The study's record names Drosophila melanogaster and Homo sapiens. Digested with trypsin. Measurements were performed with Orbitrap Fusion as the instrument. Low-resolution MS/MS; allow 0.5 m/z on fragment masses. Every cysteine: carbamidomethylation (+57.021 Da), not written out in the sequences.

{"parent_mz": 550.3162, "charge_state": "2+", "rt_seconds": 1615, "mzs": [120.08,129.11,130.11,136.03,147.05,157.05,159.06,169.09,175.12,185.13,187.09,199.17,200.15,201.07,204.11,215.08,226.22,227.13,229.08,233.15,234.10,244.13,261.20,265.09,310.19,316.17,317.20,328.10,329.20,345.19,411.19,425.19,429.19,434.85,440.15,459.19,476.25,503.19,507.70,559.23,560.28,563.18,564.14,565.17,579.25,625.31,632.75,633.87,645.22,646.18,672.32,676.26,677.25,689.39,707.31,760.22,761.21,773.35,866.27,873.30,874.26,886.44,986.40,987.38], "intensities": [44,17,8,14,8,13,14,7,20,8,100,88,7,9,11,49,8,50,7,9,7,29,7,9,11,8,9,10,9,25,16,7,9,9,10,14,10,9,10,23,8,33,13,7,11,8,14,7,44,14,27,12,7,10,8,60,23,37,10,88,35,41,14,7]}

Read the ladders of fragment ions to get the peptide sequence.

Charge 2+ and m/z 550.3162 put the neutral mass of the precursor at 1098.618 Da.

y ions read from the C-terminal end; the starting point is water plus a proton (19.018):
y1 175.12: +156.10 = R
y3 345.19: +170.07 = possibly A + V, or G + L/I
y4 459.19: +114.00 = N
y5 645.22: +186.03 = W
y6 760.22: +115.00 = D
y7 873.30: +113.08 = L/I
y8 986.40: +113.10 = L/I
What remains between the final y ion and the whole peptide (MH+)? 113.23 = L/I

Reading, N- to C-terminus: LLLDWN<gap 170.07>R (unresolved stretches are given as masses). Leu and Ile weigh the same, so both are written L.

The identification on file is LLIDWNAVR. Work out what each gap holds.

Gap 170.07 -> AV (170.106)
Whole peptide: calculated 1098.619 Da, measured 1098.618.

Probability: 0.99
Fragment annotation: {"157.05": "y1-H2O+", "159.06": "immonium W", "175.12": "y1+", "199.17": "a2+", "227.13": "b2+", "328.10": "y3-NH3+", "345.19": "y3+", "459.19": "y4+", "645.22": "y5+", "646.18": "y5+ 13C", "760.22": "y6+", "761.21": "y6+ 13C", "873.30": "y7+", "874.26": "y7+ 13C", "986.40": "y8+", "987.38": "y8+ 13C"}